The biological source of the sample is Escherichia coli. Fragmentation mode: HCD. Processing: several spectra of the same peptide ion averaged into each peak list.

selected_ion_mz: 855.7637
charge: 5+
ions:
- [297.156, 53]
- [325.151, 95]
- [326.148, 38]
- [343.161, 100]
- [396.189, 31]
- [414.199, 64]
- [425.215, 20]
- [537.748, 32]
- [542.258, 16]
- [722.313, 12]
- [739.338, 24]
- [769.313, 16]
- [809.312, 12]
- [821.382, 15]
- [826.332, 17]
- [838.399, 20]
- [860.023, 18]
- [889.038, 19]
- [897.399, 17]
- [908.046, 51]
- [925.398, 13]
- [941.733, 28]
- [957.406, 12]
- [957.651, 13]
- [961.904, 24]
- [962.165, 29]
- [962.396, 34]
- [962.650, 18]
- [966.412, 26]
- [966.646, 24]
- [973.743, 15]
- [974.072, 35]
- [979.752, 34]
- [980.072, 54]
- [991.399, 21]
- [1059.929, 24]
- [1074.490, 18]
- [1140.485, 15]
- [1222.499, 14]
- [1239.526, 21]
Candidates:
1) ENVAPNNVDNN[+0.9840]GVNTGSGGTMLHSDGSSMNNDGMTKDEEHK - 60%
2) ENVAPNNVDN[+0.9840]NGVNTGSGGTMLHSDGSSMNNDGMTKDEEHK - 20%
The peaks do not settle the modification site.
Matched peaks for the leading candidate: 343.161 = b3; 325.151 = b3-H2O; 414.199 = b4; 908.046 = y26+++; 326.148 = PNN internal; 537.748 = y9++; 396.189 = b4-H2O; 941.733 = y27+++; 739.338 = b7; 1059.929 = y19++; 991.399 = y18++; 1239.526 = b12; 425.215 = PNNV internal; 838.399 = b8; 889.038 = y25+++; 1074.490 = y9; 860.023 = y24+++; 542.258 = y4; 821.382 = b8-NH3; 1222.499 = b12-NH3; 722.313 = b7-NH3